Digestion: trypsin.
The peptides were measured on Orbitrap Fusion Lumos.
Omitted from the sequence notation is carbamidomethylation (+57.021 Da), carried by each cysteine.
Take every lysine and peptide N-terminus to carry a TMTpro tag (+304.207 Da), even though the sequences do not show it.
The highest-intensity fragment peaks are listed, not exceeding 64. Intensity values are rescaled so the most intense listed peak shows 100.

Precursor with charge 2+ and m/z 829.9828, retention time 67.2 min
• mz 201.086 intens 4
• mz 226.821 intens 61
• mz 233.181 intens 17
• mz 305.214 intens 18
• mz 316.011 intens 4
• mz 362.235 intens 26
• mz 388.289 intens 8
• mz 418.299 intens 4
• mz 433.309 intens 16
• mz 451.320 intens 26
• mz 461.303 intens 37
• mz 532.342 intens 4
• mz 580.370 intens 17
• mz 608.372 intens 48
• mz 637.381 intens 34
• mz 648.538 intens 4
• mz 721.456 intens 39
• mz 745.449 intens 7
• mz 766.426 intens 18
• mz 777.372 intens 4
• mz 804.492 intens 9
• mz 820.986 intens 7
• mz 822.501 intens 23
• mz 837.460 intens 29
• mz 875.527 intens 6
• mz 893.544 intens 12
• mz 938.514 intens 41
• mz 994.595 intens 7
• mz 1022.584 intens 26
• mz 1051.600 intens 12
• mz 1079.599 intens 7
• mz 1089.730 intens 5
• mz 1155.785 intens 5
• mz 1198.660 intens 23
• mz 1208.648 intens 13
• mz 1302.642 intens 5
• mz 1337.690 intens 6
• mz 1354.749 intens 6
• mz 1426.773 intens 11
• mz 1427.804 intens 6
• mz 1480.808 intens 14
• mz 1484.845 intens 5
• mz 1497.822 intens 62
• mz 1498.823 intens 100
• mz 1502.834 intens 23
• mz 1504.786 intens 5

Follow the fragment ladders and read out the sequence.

Charge 2+ and m/z 829.9828 put the neutral mass of the precursor at 1657.951 Da.

Take water plus a proton (19.018) as the start and read the y series from the C-terminus:
y1 451.320: +432.302 = K(+304.21)
y2 580.370: +129.050 = E
y3 637.381: +57.011 = G
y4 766.426: +129.045 = E
y5 837.460: +71.034 = A
y6 938.514: +101.054 = T
y7 1051.600: +113.086 = L/I
y8 1198.660: +147.060 = F
From the last y ion to the whole peptide (MH+): 460.30 = a gap that could be R, or G + V, after taking off the terminal +304.21

With a proton (1.007) as the starting point, the b ladder from the N-terminus reads:
b1 362.235: +361.228 = G with the terminal +304.21
b2 461.303: +99.068 = V
b3 608.372: +147.069 = F
b4 721.456: +113.084 = L/I
b5 822.501: +101.045 = T
b6 893.544: +71.043 = A
b7 1022.584: +129.040 = E
b8 1079.599: +57.015 = G
b9 1208.648: +129.049 = E
From the last b ion up to MH+ less water: 432.30 = K(+304.21)

The peptide comes out as GVFLTAEGEK, calculated mass 1657.954 Da. Caveat: nothing in these steps tells L from I.

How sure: confident, 99%
Fragment assignments: {"int AE": 201.09, "whole tag": 305.21, "b1": 362.24, "a2": 433.31, "y1": 451.32, "b2": 461.30, "y2": 580.37, "b3": 608.37, "y3": 637.38, "b4": 721.46, "y4": 766.43, "b5-H2O": 804.49, "prec-H2O++": 820.99, "b5": 822.50, "y5": 837.46, "b6-H2O": 875.53, "b6": 893.54, "y6": 938.51, "a7": 994.60, "b7": 1022.58, "y7": 1051.60, "b8": 1079.60, "y8": 1198.66, "b9": 1208.65}